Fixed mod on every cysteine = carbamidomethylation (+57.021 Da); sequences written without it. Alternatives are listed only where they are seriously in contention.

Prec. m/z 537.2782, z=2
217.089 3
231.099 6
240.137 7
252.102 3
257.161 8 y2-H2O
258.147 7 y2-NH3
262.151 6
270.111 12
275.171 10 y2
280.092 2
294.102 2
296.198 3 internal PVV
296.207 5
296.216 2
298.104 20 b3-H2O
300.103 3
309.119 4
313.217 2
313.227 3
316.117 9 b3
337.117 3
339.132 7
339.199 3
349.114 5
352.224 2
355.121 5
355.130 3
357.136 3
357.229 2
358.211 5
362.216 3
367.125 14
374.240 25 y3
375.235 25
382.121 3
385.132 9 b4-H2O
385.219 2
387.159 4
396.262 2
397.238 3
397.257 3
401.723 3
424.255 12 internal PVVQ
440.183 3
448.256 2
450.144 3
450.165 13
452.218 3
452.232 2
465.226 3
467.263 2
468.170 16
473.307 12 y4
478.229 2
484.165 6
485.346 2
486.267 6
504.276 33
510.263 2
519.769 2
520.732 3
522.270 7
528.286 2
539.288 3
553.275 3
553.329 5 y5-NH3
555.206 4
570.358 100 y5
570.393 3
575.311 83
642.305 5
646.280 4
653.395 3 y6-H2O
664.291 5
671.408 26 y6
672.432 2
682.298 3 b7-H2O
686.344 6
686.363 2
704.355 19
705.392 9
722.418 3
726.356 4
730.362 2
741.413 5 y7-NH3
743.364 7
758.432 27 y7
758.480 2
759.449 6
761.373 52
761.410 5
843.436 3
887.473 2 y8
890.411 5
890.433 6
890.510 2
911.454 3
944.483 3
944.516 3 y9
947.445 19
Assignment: EGESTPVVQK - high
Mods: none
Molecular formula: C45H76N12O18
Calculated monoisotopic mass: 1072.5401 Da
Explained intensity: 34%
Measured neutral mass: 1072.542 Da
Residues the ladder does not order: Q9-K10

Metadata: The study characterises the host–parasite interface between Ligula intestinalis plerocercoids and their fish host, the common bream. Proteomes of tegumental washes from the parasite surface and of body cavity washes from infected and uninfected bream were compared, with each sample run in duplicate. The enzyme used for digestion was trypsin. Note that the instrument was timsTOF Pro.